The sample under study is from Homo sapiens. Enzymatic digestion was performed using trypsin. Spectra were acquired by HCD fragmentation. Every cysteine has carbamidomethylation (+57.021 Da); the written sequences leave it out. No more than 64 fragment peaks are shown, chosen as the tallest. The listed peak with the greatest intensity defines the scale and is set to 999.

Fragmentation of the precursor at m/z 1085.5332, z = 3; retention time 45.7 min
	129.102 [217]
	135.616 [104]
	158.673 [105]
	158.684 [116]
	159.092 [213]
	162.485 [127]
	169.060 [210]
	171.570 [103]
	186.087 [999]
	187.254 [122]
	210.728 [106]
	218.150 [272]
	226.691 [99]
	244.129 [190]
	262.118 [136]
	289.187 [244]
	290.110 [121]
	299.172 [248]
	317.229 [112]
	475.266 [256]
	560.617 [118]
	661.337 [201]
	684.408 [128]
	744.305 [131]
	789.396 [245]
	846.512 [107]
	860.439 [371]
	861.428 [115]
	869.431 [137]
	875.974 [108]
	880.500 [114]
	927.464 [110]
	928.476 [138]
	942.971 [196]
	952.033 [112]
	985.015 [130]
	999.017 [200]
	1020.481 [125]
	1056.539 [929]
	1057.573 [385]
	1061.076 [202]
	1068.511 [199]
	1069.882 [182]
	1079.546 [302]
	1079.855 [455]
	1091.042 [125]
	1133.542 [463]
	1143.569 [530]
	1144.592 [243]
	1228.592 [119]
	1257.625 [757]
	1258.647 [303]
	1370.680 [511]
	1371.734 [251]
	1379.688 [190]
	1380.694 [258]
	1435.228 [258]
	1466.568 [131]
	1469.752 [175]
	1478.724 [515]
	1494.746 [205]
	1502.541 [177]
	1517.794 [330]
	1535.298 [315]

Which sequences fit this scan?
- GQLSDDEKFLFVDKN(deam)FINSPVAQADWAAK (99%)

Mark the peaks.
y1-H2O: 129.102
immonium W: 159.092
b2-NH3: 169.060
b2: 186.087
y2: 218.150
DK internal: 244.129
y3: 289.187
b3: 299.172
y4: 475.266
y6: 661.337
y7: 789.396
y8: 860.439
b15^2: 869.431
b16^2: 942.971
b9: 1020.481
y10: 1056.539
p-H2O^3: 1079.546
p-NH3^3: 1079.855
b19-H2O^2: 1091.042
b10: 1133.542
y11: 1143.569
y12: 1257.625
y13: 1370.680
b12: 1379.688
b12+i: 1380.694
y25^2: 1435.228
y26^2: 1478.724
y14: 1517.794

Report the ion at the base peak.
Ion b2 is the peak at m/z 186.087: the first 2 residues (GQ), charge 1+.

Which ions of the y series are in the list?
y2, y3, y4, y6, y7, y8, y10, y11, y12, y13, y14, y25 and y26.

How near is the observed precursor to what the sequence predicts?
Calculated m/z 1085.5383 implies an error of -4.7 ppm.

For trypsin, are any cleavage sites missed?
2, namely after K8 and K14.